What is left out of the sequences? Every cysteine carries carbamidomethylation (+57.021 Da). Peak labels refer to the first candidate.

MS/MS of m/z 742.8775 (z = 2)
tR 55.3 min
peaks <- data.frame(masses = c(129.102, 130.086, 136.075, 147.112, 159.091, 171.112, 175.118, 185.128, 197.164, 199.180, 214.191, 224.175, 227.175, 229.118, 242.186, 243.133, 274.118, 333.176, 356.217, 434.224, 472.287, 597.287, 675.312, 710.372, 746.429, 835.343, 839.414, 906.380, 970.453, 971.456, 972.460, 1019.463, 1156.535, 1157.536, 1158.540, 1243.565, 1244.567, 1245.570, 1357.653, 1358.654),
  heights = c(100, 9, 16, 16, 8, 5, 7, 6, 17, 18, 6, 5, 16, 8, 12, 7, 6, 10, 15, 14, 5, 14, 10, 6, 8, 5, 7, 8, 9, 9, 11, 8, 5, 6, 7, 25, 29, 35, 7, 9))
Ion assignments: y1 +K at 147.11; y3 +GE at 333.18; y4 +T at 434.22; y5 +Y at 597.29; y6 +I at 710.37; y7 +E at 839.41; y8 +M at 970.45; y9 +W at 1156.54; y10 +S at 1243.57; b2 +KI at 242.19; y1-H2O at 129.10; y1-NH3 at 130.09; b2-H2O at 224.18; a2 at 214.19; imm. Y at 136.08; imm. W at 159.09; y8 isotope at 971.46; y8 2nd isotope at 972.46; y9 isotope at 1157.54; y9 2nd isotope at 1158.54; y10 isotope at 1244.57; y10 2nd isotope at 1245.57
Best candidate: KISWMEIYTGEK
Match confidence: 0.99
Formula: C68H105N15O20S
Mass error: +1.6 ppm
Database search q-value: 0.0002
Neutral mass: 1483.740 Da
Residues the ladder does not order: K1-I2, G10-E11

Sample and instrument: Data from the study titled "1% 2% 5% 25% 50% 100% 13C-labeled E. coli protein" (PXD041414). Organism of origin: Escherichia coli. Cleavage enzyme: trypsin. The measurements used Orbitrap Fusion as the mass spectrometer and HCD for fragmentation.